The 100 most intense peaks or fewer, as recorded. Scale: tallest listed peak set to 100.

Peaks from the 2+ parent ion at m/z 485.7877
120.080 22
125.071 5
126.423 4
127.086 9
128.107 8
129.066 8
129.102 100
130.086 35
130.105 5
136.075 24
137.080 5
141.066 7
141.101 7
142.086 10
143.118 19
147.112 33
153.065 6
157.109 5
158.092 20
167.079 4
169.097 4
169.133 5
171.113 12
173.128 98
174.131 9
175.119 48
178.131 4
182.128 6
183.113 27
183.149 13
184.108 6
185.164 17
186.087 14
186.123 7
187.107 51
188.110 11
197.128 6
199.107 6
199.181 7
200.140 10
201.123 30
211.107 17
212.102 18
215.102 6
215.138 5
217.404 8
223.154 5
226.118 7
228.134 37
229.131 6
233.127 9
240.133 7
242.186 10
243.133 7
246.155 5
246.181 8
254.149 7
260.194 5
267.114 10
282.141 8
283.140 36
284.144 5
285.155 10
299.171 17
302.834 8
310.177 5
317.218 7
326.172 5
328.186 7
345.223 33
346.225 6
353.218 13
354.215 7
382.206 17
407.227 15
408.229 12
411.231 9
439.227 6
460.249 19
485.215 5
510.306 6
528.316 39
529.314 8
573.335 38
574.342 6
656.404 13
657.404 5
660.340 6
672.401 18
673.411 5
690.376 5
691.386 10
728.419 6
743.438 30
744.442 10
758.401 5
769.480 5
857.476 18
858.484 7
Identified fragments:
ion	m/z
y1 +R	175.12
y2 +A	246.16
y3 +V	345.22
y4 +D	460.25
y5 +I	573.34
y6 +V	672.40
y7 +A	743.44
y8 +N	857.48
b2 +IN	228.13
b3 +A	299.17
y1-H2O	157.11
y1-NH3	158.09
y2-NH3	229.13
y6-NH3²⁺	328.19
b2-NH3	211.11
b3-NH3	282.14
a2	200.14
NAV internal	285.16
y3 iso1	346.23
y5 iso1	574.34
y7 iso1	744.44
y8 iso1	858.48
Peptide call: INAVIDVAR (near certain, 99%)
Matched intensity: 27%; Cleavages seen: 8 of 8; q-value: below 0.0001; Protein match: Alanine--tRNA ligase (alaS, B4EUV7); Protein's organism: Proteus mirabilis; Neutral mass: 969.561 Da; Stretches of unproven order: none

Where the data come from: Species listed for the study: Candida albicans and Proteus mirabilis HI4320. Proteins were digested with trypsin. The instrument used was Q Exactive HF.